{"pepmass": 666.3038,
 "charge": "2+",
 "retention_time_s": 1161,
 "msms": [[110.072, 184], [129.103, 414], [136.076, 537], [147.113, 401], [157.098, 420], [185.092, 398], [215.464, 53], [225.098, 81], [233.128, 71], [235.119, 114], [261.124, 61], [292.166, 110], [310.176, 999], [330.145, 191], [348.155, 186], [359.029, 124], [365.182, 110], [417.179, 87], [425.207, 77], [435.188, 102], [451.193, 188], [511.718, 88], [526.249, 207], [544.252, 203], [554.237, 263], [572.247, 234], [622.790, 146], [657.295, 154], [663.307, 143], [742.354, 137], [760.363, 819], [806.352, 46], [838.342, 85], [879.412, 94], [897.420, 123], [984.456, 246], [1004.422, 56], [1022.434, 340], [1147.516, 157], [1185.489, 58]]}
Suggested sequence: SPYSHPHTDYK [very strong, 99%]
PTMs: none | Monoisotopic mass: 1330.5942 Da | Mass error: -0.9 ppm | Matched intensity: 96% | Backbone bonds with an ion: 10 of 10 | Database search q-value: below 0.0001 | Measured neutral mass: 1330.593 Da
Annotated peaks: imm. H (110.072); y1-H2O (129.103); imm. Y (136.076); y1 (147.113); a2 (157.098); b2 (185.092); SH internal (225.098); PY-CO internal (233.128); HP internal (235.119); PY internal (261.124); y2-H2O (292.166); y2 (310.176); b3-H2O (330.145); b3 (348.155); b4-H2O (417.179); y3 (425.207); b4 (435.188); PHTD internal (451.193); b9 2+ (511.718); y4 (526.249); a5 (544.252); b5-H2O (554.237); b5 (572.247); y10 2+ (622.790); prec-H2O 2+ (657.295); y5 (663.307); y6-H2O (742.354); y6 (760.363); b7 (806.352); y7-H2O (879.412); y7 (897.420); y8 (984.456); b9-H2O (1004.422); b9 (1022.434); y9 (1147.516); b10 (1185.489)

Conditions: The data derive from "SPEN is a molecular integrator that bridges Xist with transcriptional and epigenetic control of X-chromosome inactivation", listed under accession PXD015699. Species: Mus musculus. Recorded for this sample: material: nuclear extract; extract: GFP-trap immunoprecipitate. Protein cleavage by trypsin. Spectra from Q Exactive HF-X, fragmentation method HCD.